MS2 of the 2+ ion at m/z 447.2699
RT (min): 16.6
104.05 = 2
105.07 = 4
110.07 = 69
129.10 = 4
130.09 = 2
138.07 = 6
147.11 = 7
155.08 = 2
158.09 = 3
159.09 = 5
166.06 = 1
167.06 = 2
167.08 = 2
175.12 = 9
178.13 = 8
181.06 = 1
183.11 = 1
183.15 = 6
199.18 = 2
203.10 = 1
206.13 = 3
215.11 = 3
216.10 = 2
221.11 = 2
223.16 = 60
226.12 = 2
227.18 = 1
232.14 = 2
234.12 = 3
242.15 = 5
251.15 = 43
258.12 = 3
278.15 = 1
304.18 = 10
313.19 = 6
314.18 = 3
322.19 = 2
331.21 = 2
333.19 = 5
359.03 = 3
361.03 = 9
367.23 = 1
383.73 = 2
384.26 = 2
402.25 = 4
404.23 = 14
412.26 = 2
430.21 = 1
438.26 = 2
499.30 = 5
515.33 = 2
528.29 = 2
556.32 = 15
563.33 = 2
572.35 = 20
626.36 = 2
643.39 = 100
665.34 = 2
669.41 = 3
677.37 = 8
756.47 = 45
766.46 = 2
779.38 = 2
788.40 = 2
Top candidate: HLAGLAVGR
Assignment confidence: secure
Modified residues: none; Formula: C39H68N14O10; Theoretical neutral mass: 892.5243 Da; Bonds covered: 8 of 8; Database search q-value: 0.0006; Protein's organism: Homo sapiens; Measured neutral mass: 892.525 Da
Assigned peaks:
104.05 = 2 (?)
105.07 = 4 (?)
110.07 = 69 (Imm-H)
129.10 = 4 (?)
130.09 = 2 (?)
138.07 = 6 (?)
147.11 = 7 (?)
155.08 = 2 (?)
158.09 = 3 (y1-NH3)
159.09 = 5 (?)
166.06 = 1 (?)
167.06 = 2 (?)
167.08 = 2 (?)
175.12 = 9 (y1)
178.13 = 8 (?)
181.06 = 1 (?)
183.11 = 1 (?)
183.15 = 6 (?)
199.18 = 2 (?)
203.10 = 1 (?)
206.13 = 3 (?)
215.11 = 3 (y2-NH3)
216.10 = 2 (?)
221.11 = 2 (?)
223.16 = 60 (a2)
226.12 = 2 (?)
227.18 = 1 (?)
232.14 = 2 (y2)
234.12 = 3 (?)
242.15 = 5 (int. LAG)
251.15 = 43 (b2)
258.12 = 3 (?)
278.15 = 1 (?)
304.18 = 10 (b3-H2O)
313.19 = 6 (int. AGLA)
314.18 = 3 (y3-NH3)
322.19 = 2 (b3)
331.21 = 2 (y3)
333.19 = 5 (?)
359.03 = 3 (?)
361.03 = 9 (?)
367.23 = 1 (?)
383.73 = 2 (?)
384.26 = 2 (?)
402.25 = 4 (y4)
404.23 = 14 (?)
412.26 = 2 (?)
430.21 = 1 (?)
438.26 = 2 (precursor-H2O²⁺)
499.30 = 5 (?)
515.33 = 2 (y5)
528.29 = 2 (?)
556.32 = 15 (?)
563.33 = 2 (b6)
572.35 = 20 (y6)
626.36 = 2 (y7-NH3)
643.39 = 100 (y7)
665.34 = 2 (?)
669.41 = 3 (?)
677.37 = 8 (?)
756.47 = 45 (y8)
766.46 = 2 (?)
779.38 = 2 (?)
788.40 = 2 (?)

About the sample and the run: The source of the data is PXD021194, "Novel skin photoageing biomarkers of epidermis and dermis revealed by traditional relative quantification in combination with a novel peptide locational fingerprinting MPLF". Taxon: Homo sapiens. Peptides were produced with trypsin as the protease. The mass spectrometer was Q Exactive.